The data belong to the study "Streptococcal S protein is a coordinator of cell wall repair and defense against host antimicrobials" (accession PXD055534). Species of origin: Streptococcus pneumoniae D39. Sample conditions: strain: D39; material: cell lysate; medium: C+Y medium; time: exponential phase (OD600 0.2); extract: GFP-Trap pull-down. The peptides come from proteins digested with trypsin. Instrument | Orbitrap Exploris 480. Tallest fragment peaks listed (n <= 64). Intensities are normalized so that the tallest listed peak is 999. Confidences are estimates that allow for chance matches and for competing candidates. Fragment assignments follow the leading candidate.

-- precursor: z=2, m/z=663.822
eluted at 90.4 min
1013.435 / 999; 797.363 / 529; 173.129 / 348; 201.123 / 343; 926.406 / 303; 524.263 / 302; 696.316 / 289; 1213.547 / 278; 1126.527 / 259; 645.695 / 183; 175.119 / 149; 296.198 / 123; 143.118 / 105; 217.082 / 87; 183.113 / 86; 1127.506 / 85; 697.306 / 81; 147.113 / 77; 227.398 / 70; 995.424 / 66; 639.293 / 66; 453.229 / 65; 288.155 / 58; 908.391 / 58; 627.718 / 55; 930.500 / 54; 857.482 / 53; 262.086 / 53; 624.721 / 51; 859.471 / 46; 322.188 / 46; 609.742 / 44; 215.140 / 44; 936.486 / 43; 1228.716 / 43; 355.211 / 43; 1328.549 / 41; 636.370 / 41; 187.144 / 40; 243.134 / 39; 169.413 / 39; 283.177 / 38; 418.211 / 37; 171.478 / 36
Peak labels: a2 = 173.13, y1 = 175.12, b2-H2O = 183.11, b2 = 201.12, internal SE = 217.08, internal SIS = 288.16, b3-H2O = 296.20, y2 = 322.19, y3 = 453.23, y4 = 524.26, y5 = 639.29, y6 = 696.32, y7 = 797.36, y8-H2O = 908.39, y8 = 926.41, y9-H2O = 995.42, y9 = 1013.44, y10 = 1126.53, y11 = 1213.55
Candidates, best first:
1. ISISETGDAMFR - secure
Theoretical neutral mass: 1325.6286 Da | Protein: Phosphoenolpyruvate-protein phosphotransferase (ptsI, A0A0H2ZMY1) | Protein's organism: Streptococcus pneumoniae | Precursor neutral mass: 1325.629 Da